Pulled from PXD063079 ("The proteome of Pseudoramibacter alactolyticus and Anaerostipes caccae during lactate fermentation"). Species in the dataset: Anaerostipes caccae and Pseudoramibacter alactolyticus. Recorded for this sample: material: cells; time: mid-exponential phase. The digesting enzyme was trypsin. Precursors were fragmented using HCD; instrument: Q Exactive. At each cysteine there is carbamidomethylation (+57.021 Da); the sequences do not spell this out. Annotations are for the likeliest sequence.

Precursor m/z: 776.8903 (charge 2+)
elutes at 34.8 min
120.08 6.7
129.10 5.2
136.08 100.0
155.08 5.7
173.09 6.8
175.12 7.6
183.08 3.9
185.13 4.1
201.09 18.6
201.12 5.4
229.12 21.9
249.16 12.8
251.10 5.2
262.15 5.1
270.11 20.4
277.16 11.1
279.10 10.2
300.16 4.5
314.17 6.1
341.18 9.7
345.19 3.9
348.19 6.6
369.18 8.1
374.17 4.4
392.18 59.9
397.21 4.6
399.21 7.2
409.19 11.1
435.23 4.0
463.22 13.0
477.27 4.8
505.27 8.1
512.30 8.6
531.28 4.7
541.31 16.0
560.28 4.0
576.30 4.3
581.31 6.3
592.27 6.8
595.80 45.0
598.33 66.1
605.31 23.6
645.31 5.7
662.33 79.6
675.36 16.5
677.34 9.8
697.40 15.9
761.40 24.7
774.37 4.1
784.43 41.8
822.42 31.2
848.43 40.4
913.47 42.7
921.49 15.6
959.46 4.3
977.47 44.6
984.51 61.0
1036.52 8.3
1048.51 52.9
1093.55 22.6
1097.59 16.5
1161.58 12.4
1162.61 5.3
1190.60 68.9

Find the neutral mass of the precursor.
1551.766 Da, where the mass equals 2 times (m/z − 1.00728).

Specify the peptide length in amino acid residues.
14 residues in total.

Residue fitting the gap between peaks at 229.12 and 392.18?
The gap equals 163.06 and corresponds to tyrosine (Y), which has a residue mass of 163.06.

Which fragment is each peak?
136.08 imm Y, 155.08 int. GP, 173.09 int. AE-CO, 175.12 y1, 183.08 int. AE-H2O, 185.13 int. LA, 201.09 int. AE, 201.12 a2, 229.12 b2, 249.16 int. YL-CO, 251.10 int. DY-CO, 277.16 int. YL, 279.10 int. DY, 314.17 int. LAE, 341.18 int. SVGP, 345.19 y3-CH4SO, 348.19 int. YLA, 374.17 b3-H2O, 392.18 b3, 409.19 y3, 463.22 int. DYLA, 505.27 b4, 541.31 y5-CH4SO, 576.30 b5, 598.33 y6-CH4SO, 605.31 y5, 662.33 y6, 697.40 y7-CH4SO, 761.40 y7, 774.37 b7-H2O, 784.43 y8-CH4SO, 848.43 y8, 913.47 y9-CH4SO, 959.46 y9-H2O, 977.47 y9, 984.51 y10-CH4SO, 1048.51 y10, 1097.59 y11-CH4SO

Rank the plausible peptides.
LDYLAESVGPVSM[Oxidation]R
How sure: 99%

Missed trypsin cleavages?
No site was missed.

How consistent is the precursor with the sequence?
By calculation the m/z is 776.8874, which means an error of +3.7 ppm.

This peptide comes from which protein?
Glycolate oxidase, subunit GlcD (ANACAC_01345, B0MCQ3, Anaerostipes caccae), residues 438 to 451.

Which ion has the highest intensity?
Peak m/z 136.08 -> imm Y: the immonium ion of tyrosine.